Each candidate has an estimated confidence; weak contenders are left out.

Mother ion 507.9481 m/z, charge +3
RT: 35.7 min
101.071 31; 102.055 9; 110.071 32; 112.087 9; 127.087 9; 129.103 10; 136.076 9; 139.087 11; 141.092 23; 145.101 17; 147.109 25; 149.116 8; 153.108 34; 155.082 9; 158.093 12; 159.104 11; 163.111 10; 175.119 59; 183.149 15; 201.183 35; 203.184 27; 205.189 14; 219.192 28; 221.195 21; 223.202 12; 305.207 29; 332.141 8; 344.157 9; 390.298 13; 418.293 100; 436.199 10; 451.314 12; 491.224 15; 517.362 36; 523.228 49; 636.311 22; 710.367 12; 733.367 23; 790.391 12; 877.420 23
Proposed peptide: [iTRAQ8plex]-LVQSGPLSSC[Propionamide]R
Probability: 75%
Alternative assignments: another sequence or form, probability 25%
Observed mass: 1520.822 Da
Annotated peaks: Q immonium (101.071); R-17 immonium (112.087); GP-28 internal (127.087); GP internal (155.082); y1-17 (158.093); y1 (175.119); y2-17 (332.141); a1 (390.298); b1 (418.293); y3 (436.199); b2 (517.362); y4 (523.228); y5 (636.311); y6 (733.367); y7 (790.391); y8 (877.420)

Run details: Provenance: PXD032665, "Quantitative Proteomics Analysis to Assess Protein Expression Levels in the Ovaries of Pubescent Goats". The sample was prepared from Capra hircus. Conditions of this sample: strain: Anhui white goat; material: ovary; itraq mix: prepubertal and pubertal ovaries. The digestion used trypsin. MS/MS acquired on Q Exactive HF.